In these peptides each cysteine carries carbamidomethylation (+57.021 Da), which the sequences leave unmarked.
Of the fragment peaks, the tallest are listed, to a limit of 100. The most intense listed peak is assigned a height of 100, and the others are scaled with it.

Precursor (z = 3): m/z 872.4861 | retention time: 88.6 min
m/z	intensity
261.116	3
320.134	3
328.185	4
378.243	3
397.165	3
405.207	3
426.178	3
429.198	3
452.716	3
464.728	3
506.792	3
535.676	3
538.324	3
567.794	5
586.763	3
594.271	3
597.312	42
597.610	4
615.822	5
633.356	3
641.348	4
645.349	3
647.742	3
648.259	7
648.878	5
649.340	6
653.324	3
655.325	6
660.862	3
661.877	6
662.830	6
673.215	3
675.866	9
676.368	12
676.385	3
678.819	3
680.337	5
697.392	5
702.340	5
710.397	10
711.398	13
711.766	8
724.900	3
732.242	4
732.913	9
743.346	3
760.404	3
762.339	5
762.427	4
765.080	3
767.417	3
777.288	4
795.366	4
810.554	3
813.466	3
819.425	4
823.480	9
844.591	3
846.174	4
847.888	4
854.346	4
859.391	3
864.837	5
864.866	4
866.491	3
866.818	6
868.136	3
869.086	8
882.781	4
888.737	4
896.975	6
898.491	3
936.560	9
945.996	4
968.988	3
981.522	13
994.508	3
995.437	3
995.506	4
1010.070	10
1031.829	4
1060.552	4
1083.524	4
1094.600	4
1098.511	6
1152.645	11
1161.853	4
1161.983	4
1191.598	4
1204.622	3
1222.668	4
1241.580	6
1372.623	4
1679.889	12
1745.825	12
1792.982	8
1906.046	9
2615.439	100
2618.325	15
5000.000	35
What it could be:
* HGPHPASLIALQQISELLLPHTSR - 90%
Molecular formula: C117H191N35O33; Calculated mass: 2614.4344 Da; Precursor mass error: +0.8 ppm; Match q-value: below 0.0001; Order taken from the database: H1-H4, P5-A10, S15-E16, P20-R24
Fragment annotation:
429.198 b4+
597.312 y5+
633.356 y11++
675.866 b13++
676.368 b13++ 13C
697.392 y12++
710.397 y6+
767.417 b15-NH3++
823.480 y7+
866.491 precursor-H2O+++
866.818 precursor-NH3+++
896.975 b17++
936.560 y8+
981.522 b10+
1010.070 b19++
1094.600 b11+
1152.645 y10+
1222.668 b12+
1679.889 b16+
1792.982 b17+
1906.046 b18+
2615.439 precursor+

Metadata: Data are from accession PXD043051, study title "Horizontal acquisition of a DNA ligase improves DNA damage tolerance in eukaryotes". The sample was sourced from Adineta vaga. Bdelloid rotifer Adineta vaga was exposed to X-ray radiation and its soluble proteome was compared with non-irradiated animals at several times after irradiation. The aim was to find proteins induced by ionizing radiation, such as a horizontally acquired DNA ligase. Sample conditions: material: whole animal soluble protein extract. Proteins were cut into peptides with trypsin. These spectra were measured on timsTOF Pro.